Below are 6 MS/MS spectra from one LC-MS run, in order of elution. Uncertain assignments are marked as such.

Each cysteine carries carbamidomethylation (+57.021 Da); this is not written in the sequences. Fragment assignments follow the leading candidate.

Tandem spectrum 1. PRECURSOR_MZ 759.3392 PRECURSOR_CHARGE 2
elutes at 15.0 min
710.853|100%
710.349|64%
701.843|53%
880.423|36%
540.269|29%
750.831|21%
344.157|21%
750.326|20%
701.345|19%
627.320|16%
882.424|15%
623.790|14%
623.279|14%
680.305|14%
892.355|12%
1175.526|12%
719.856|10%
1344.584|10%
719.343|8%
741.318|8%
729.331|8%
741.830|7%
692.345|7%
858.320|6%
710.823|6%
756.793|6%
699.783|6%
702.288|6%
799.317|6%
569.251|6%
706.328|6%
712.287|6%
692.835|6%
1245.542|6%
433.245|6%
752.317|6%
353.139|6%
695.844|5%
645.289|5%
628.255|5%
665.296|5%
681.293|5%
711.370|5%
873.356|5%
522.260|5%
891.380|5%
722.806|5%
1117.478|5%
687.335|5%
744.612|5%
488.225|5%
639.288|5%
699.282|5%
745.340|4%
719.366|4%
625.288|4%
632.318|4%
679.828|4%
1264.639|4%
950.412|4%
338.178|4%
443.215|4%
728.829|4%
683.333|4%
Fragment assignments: {"y_3": 344.157, "b_4-NH3": 353.139, "y_4": 443.215, "y_5-H2O": 522.260, "y_5": 540.269, "y_11²⁺": 623.279, "b_6": 627.320, "y_12²⁺": 680.305, "precursor-H3PO4²⁺": 710.349, "precursor-H3PO4²⁺ iso1": 710.853, "precursor-H2O²⁺": 750.326, "precursor-NH3²⁺": 750.831, "y_8-H2O": 873.356, "b_9-H3PO4": 880.423, "y_11": 1245.542, "b_13-H3PO4": 1264.639, "b_13-H2O": 1344.584}
Top hit: SANPTRPSS(+79.97)PVTSH (90%)
PTMs: phosphorylation on S9
Molecular formula: C59H97N20O25P
Error: -2.2 ppm
Protein match: Ubiquitin carboxyl-terminal hydrolase BAP1 (BAP1, Q92560)
Species: Homo sapiens

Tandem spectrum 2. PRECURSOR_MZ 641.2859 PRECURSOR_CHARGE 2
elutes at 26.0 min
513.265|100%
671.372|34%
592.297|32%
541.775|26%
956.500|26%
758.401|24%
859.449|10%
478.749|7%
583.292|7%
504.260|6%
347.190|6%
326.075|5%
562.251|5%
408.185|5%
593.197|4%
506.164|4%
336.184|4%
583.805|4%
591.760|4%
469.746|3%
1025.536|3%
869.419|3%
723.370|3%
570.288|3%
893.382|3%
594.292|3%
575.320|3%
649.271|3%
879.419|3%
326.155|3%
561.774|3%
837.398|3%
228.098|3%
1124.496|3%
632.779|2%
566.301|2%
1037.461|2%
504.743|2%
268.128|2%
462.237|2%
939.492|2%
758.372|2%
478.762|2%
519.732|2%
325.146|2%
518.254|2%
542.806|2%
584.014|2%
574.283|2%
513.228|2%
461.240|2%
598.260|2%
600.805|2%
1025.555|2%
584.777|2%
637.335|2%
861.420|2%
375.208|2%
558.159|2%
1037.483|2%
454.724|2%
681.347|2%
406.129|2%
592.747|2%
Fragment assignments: {"b_3-H3PO4": 228.098, "b_4-H3PO4": 325.146, "b_3": 326.075, "y_6²⁺": 336.184, "y_3": 347.190, "y_4": 461.240, "y_9-H2O²⁺": 469.746, "y_9²⁺": 478.762, "b_5-H2O": 506.164, "b_6-H3PO4": 513.228, "y_10-H3PO4²⁺": 513.265, "y_11-H3PO4²⁺": 541.775, "y_10²⁺": 562.251, "precursor-H3PO4²⁺": 592.297, "b_6-H2O": 593.197, "precursor-NH3²⁺": 632.779, "y_6": 671.372, "b_8-H3PO4": 723.370, "y_7": 758.401, "b_9-H3PO4": 837.398, "y_8": 859.449, "y_9-NH3": 939.492, "y_9": 956.500, "y_10-H3PO4": 1025.536, "b_11-H3PO4": 1037.483}
Top hit: TGS(+79.97)PTSPLNAEK (99%)
PTMs: phosphorylation on S3
Molecular formula: C50H85N14O23P
Error: -6.0 ppm
Protein match: Myosin light chain kinase, smooth muscle (MYLK, Q15746)
Species: Homo sapiens

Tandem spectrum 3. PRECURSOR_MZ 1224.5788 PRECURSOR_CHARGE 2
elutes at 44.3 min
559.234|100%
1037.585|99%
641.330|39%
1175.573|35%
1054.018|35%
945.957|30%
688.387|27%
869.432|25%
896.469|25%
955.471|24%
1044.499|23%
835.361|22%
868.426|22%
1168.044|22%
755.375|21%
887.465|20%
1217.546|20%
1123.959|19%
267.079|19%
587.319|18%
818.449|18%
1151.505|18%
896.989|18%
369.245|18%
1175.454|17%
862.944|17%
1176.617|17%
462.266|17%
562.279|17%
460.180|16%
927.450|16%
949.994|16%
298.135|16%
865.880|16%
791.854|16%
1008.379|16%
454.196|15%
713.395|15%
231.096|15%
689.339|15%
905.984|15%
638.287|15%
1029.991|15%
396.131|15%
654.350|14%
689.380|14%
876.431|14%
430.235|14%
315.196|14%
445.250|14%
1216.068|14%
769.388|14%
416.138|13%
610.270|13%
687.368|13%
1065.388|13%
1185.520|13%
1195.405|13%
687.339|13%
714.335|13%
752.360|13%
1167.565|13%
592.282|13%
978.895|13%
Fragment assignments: {"y_4-NH3": 445.250, "b_4-H2O": 454.196, "y_4": 462.266, "b_5": 559.234, "b_6-H2O": 638.287, "b_7-NH3": 752.360, "b_7": 769.388, "b_8": 868.426, "y_17-H3PO4²⁺": 896.469, "b_9": 955.471, "y_9": 1037.585, "y_19-NH3²⁺": 1044.499, "b_21²⁺": 1151.505, "precursor-H3PO4²⁺": 1175.573, "precursor-NH3²⁺": 1216.068}
Top hit: DLDQSPLVSSSDS(+79.97)PPRPQPAFK (30%); else DLDQSPLVSSS(+79.97)DSPPRPQPAFK (5%)
The doubt is over which residue is modified.

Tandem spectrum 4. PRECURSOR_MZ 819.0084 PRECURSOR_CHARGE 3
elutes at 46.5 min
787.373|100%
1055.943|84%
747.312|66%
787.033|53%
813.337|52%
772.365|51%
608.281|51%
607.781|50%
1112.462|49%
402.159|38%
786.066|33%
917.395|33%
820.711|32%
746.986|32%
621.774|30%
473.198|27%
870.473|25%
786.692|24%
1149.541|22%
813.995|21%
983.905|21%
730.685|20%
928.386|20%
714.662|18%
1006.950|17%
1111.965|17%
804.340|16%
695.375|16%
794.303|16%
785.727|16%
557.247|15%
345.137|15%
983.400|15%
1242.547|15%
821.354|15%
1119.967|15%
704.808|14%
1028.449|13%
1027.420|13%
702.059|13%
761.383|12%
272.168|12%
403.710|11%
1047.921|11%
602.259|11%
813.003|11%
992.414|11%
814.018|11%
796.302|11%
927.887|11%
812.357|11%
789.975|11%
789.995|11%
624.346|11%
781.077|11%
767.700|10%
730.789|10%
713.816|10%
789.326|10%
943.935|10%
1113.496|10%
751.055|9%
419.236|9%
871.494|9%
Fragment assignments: {"b_3": 345.137, "b_4": 402.159, "b_5": 473.198, "b_13²⁺": 730.789, "y_20³⁺": 746.986, "b_14-H3PO4²⁺": 747.312, "y_21³⁺": 789.995, "b_14²⁺": 796.302, "precursor-H2O³⁺": 813.003, "precursor-NH3³⁺": 813.337, "y_16²⁺": 927.887, "y_16²⁺ iso1": 928.386, "b_10-H3PO4": 983.400, "y_19-H3PO4²⁺": 1006.950, "y_18²⁺": 1027.420, "y_19²⁺": 1055.943, "y_20²⁺": 1119.967}
Top hit: SEQGAQDS(+79.97)PTHLEMMESELAGK (35%); else SEQGAQDSPTHLEMMES(+79.97)ELAGK (25%); else SEQGAQDSPT(+79.97)HLEMMESELAGK (5%)
The doubt is over which residue is modified.

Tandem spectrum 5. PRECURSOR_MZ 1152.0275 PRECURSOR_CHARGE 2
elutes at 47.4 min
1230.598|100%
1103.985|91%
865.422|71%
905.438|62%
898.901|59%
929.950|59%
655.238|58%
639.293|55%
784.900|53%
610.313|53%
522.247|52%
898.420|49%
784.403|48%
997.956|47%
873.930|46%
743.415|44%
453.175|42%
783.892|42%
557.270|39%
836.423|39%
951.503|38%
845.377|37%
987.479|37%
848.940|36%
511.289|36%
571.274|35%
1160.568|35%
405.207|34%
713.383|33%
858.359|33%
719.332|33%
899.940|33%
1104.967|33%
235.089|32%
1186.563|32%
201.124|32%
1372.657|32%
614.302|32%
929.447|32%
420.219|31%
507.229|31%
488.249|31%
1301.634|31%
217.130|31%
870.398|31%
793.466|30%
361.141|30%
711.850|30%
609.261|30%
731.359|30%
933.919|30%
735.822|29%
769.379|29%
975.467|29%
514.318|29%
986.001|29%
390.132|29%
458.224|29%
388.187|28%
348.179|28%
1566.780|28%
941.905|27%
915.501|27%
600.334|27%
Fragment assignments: {"y_2": 235.089, "y_3": 348.179, "b_3": 390.132, "y_4-H2O": 458.224, "internal MEVK": 488.249, "b_11-H2O²⁺": 571.274, "y_5": 639.293, "b_16-H3PO4²⁺": 783.892, "b_17-H3PO4²⁺": 865.422, "b_8-H2O": 870.398, "b_18-H3PO4²⁺": 929.447, "b_18-H3PO4²⁺ iso1": 929.950, "y_9-H3PO4": 975.467, "b_19-H3PO4²⁺": 986.001, "b_9": 987.479, "b_12": 1230.598, "b_13": 1301.634, "b_16-H3PO4": 1566.780}
Top hit: EMEVKPSSVTAAAS(+79.97)PVYQISE (90%)
PTMs: phosphorylation on S14
Molecular formula: C96H156N23O38PS
Error: -1.5 ppm
Protein match: Protein BTG3 (BTG3, Q14201)
Species: Homo sapiens

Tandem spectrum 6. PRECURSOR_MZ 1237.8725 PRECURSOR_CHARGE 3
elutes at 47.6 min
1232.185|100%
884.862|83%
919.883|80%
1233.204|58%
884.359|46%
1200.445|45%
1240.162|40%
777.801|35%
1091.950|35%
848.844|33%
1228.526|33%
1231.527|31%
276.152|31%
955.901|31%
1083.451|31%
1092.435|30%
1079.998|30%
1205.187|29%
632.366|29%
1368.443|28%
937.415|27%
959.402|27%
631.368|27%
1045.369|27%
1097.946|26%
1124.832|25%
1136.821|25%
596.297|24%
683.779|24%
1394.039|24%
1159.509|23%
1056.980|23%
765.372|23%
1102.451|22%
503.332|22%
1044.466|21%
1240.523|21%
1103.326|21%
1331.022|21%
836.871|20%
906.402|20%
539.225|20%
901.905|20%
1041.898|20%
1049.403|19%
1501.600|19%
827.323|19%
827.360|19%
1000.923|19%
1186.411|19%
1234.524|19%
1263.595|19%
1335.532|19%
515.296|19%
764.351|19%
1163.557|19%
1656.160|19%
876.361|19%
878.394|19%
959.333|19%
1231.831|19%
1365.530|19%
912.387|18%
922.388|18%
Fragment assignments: {"y_2": 276.152, "y_5": 631.368, "y_5 iso1": 632.366, "b_14-H3PO4²⁺": 764.351, "b_13²⁺": 777.801, "b_15²⁺": 848.844, "b_7-H2O": 876.361, "b_16²⁺": 884.359, "b_16²⁺ iso1": 884.862, "b_18-H3PO4²⁺": 906.402, "b_17²⁺": 919.883, "b_9-NH3": 1049.403, "b_25-H3PO4²⁺": 1228.526, "precursor-H2O³⁺": 1231.527, "y_33-H2O²⁺": 1656.160}
Top hit: RPQFS(+79.97)PTGDCQAEAAAAANGTGGEEDDGPAAELLEK isolated at M+1 (35%)

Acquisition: The sample under study is from Homo sapiens. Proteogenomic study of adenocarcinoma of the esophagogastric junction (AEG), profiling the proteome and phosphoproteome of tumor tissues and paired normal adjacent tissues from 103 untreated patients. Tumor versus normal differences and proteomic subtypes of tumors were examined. Enzyme used for proteolysis: trypsin. For these measurements the instrument was autoflex.